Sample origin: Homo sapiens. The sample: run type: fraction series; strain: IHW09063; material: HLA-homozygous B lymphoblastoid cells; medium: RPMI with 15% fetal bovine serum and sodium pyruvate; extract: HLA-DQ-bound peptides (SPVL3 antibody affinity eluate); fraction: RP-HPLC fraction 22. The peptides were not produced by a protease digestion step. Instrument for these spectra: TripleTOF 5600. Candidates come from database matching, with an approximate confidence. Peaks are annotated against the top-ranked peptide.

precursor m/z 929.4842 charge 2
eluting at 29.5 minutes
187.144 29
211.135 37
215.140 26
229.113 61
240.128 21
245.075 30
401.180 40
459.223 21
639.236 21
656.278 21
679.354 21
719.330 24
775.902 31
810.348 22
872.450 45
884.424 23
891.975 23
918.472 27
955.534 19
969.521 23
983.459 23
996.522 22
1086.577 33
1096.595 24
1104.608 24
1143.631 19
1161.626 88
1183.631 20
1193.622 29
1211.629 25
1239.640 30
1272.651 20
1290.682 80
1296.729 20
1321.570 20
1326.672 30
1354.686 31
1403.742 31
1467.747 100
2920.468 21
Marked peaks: 1104.608 y10; 1161.626 y11 +G; 1290.682 y12 +E; 1403.742 y13 +L; 229.113 b2 +ID; 1354.686 b12; 1467.747 b13 +I; 891.975 b16++ +TIT; 1086.577 y10-H2O; 1143.631 y11-H2O; 1272.651 y12-H2O; 679.354 b6-H2O; 775.902 b14-H2O++; 1326.672 a12; 187.144 internal IT-CO; 215.140 internal IT; 401.180 internal EDR
First choice: IDEPLEGSEDRIITITG (prob. 0.99)
Modified residues: none | Elemental formula: C79H132N20O31 | Calculated monoisotopic mass: 1856.9367 Da | Intensity explained: 55% | Bond coverage: 8 of 16 | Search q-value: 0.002 | Source protein: Heterogeneous nuclear ribonucleoprotein K (HNRNPK, P61978) | Neutral mass: 1856.954 Da | Residues whose order the peaks leave open: I1-D2, E3-P4, S8-I12, T14-T16